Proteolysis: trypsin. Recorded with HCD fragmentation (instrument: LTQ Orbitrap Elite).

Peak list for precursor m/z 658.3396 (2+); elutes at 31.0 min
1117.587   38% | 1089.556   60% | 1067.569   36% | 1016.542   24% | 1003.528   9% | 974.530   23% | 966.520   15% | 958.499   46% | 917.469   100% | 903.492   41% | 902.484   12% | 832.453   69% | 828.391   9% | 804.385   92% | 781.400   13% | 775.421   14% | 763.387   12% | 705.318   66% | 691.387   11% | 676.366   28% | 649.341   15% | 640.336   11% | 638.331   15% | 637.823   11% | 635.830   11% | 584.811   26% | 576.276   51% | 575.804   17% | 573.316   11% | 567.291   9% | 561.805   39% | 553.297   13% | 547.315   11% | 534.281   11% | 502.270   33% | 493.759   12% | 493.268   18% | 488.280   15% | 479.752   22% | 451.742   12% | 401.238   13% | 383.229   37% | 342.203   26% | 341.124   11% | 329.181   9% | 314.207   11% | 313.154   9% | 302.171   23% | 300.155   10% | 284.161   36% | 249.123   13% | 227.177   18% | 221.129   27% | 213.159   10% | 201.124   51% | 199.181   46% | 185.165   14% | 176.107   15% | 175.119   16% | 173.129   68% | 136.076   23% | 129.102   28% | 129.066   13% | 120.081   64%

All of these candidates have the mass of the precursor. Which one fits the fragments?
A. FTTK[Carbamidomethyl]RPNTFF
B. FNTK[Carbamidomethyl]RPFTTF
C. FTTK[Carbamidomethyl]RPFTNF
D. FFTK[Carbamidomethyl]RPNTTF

Which one? A, FTTK[Carbamidomethyl]RPNTFF. Per candidate, the matched b and y ions number 13 for A, 2 for B, 8 for C and 2 for D.

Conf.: probable
Identified fragments: {"120.08": "immonium F", "221.13": "a2", "249.12": "b2", "313.15": "y2", "451.74": "b7++", "493.27": "b8-H2O++", "493.76": "b8-NH3++", "502.27": "b8++", "534.28": "y8++", "567.29": "b9-NH3++", "575.80": "b9++", "584.81": "y9++", "649.34": "precursor-H2O++", "691.39": "b5", "763.39": "y6-H2O", "781.40": "y6", "902.48": "b7", "966.52": "y7", "1003.53": "b8", "1067.57": "y8"}